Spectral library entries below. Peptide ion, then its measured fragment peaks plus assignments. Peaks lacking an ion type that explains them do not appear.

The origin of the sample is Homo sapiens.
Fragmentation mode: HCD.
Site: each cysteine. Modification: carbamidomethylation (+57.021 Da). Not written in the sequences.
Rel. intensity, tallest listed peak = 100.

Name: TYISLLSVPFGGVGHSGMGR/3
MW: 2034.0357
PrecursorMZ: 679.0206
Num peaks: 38
120.081 8 imm. F
136.076 9 imm. Y
173.129 7 internal IS-CO
175.119 3 y1
201.123 14 internal IS
217.134 9 internal PF-CO
232.140 3 y2
237.123 62 a2
245.128 5 internal PF
265.118 43 b2
284.161 5 internal SVP
296.196 9 internal ISL-H2O
314.206 9 internal ISL
359.171 3 internal PFGG
378.203 7 b3
401.236 3 internal SLLS
420.204 3 y4
447.222 13 b4-H2O
457.717 7 y10++
458.236 5 internal PFGGV
465.233 6 b4
507.233 8 y5
531.247 8 y11++
560.307 6 b5-H2O
570.771 5 y12-H2O++
579.777 100 y12++
629.310 11 y13++
644.296 4 y6
672.827 9 y14++
729.369 9 y15++
800.381 3 y8
829.426 3 y17++
829.927 4 y17++ iso1
857.407 6 y9
914.420 17 y10
1061.495 9 y11
1158.547 68 y12
1344.642 5 y14
Match confidence: almost certain

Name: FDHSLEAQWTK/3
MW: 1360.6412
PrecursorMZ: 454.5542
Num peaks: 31
101.071 15 imm. Q
102.055 33 imm. E
110.072 22 imm. H
120.081 100 imm. F
129.102 31 y1-H2O
130.086 19 y1-NH3
147.113 33 y1
159.092 22 imm. W
173.129 8 internal SL-CO
200.103 11 internal AQ
201.123 8 internal SL
225.098 8 internal HS
230.150 6 y2-H2O
248.161 25 y2
253.093 19 internal DH
340.126 6 internal DHS
400.161 15 b3
434.240 28 y3
469.183 12 b4-H2O
487.194 16 b4
544.287 8 y4-H2O
545.271 23 y4-NH3
562.299 10 y4
572.285 5 a5
582.267 13 b5-H2O
600.277 10 b5
633.336 22 y5
729.320 14 b6
744.368 5 y6-H2O
762.379 7 y6
800.357 5 b7
Match confidence: almost certain

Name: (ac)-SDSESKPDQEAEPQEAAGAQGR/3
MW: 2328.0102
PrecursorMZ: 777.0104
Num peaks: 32
101.071 6 imm. Q
102.055 34 a1
129.066 6 internal AG
130.050 5 b1
175.119 11 y1
198.124 11 internal PQ-CO
201.087 7 internal EA
216.133 8 internal SK
217.082 6 a2
226.119 71 internal PQ
227.065 22 b2-H2O
232.140 6 y2
245.076 6 b2
258.108 11 internal QE
314.096 25 b3-H2O
332.108 8 b3
341.143 18 internal PDQ
355.161 48 internal EPQ
360.199 5 y3
426.198 21 internal AEPQ
443.139 25 b4-H2O
461.150 11 b4
484.233 8 y10-NH3++
488.257 52 y5
492.744 47 y10++
548.188 9 b5
559.294 57 y6
630.332 57 y7
759.374 65 y8
870.397 8 y9-NH3
887.429 10 y9
984.482 100 y10
Match confidence: almost certain